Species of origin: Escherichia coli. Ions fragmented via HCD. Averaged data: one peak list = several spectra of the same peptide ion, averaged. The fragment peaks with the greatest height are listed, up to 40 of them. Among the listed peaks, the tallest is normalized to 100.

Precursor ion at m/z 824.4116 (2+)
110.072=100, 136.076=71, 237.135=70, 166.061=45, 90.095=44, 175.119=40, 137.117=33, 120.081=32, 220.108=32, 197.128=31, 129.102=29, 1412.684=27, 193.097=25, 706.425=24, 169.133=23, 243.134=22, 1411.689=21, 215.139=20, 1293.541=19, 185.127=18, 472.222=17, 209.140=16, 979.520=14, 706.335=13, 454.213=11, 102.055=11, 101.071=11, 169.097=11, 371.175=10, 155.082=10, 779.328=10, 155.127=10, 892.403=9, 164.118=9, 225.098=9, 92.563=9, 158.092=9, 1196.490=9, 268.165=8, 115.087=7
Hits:
#1 VHSECLTGDALFSLR (prob. 90%)
Modifications: none
Formula: C71H114N20O23S
Calculated monoisotopic mass: 1646.8086 Da
Bonds covered: 4 of 14
Order not fixed by the main ion series: V1-H2, S3-L6, T7-D9, A10-L14
Labelled peaks:
110.072=100 [imm. H], 136.076=71 [n/a], 237.135=70 [b(2)], 166.061=45 [n/a], 90.095=44 [n/a], 175.119=40 [y(1)], 137.117=33 [n/a], 120.081=32 [imm. F], 220.108=32 [n/a], 197.128=31 [n/a], 129.102=29 [n/a], 1412.684=27 [y(13) iso1], 193.097=25 [n/a], 706.425=24 [y(6)], 169.133=23 [n/a], 243.134=22 [n/a], 1411.689=21 [y(13)], 215.139=20 [n/a], 1293.541=19 [n/a], 185.127=18 [n/a], 472.222=17 [n/a], 209.140=16 [a(2)], 979.520=14 [y(9)], 706.335=13 [n/a], 454.213=11 [n/a], 102.055=11 [imm. E], 101.071=11 [n/a], 169.097=11 [n/a], 371.175=10 [n/a], 155.082=10 [n/a], 779.328=10 [n/a], 155.127=10 [n/a], 892.403=9 [n/a], 164.118=9 [n/a], 225.098=9 [n/a], 92.563=9 [n/a], 158.092=9 [y(1)-NH3], 1196.490=9 [n/a], 268.165=8 [n/a], 115.087=7 [n/a]